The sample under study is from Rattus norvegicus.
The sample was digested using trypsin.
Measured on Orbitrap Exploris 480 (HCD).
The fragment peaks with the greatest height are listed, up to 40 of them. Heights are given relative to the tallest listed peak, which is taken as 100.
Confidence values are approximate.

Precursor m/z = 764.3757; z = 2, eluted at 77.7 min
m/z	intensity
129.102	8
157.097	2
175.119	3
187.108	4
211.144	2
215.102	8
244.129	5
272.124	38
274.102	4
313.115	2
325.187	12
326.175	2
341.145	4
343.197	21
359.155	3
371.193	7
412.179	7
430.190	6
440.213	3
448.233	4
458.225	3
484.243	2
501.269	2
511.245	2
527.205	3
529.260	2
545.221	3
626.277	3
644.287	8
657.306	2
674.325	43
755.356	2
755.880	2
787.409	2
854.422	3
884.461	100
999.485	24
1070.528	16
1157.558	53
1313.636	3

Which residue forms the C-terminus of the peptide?
Arginine (R).

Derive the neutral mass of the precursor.
By the relation M = (m/z − 1.00728) × 2, M is 1526.737 Da.

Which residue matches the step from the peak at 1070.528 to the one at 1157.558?
Observed 87.030, residue mass 87.032, matched to serine (S).

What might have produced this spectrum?
VDGVSADPIPESWR
Confidence: high

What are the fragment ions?
175.119 is y1, 448.233 is y3, 674.325 is y5, 787.409 is y6, 884.461 is y7, 999.485 is y8, 1070.528 is y9, 1157.558 is y10, 1313.636 is y12, 215.102 is b2, 272.124 is b3, 371.193 is b4, 458.225 is b5, 529.260 is b6, 644.287 is b7, 854.422 is b9, 657.306 is y5-NH3, 440.213 is b5-H2O, 511.245 is b6-H2O, 626.277 is b7-H2O, 187.108 is a2, 244.129 is a3, 343.197 is a4, 501.269 is a6, 129.102 is GV-CO internal, 157.097 is GV internal, 211.144 is PI internal, 274.102 is SAD internal, 359.155 is DGVS internal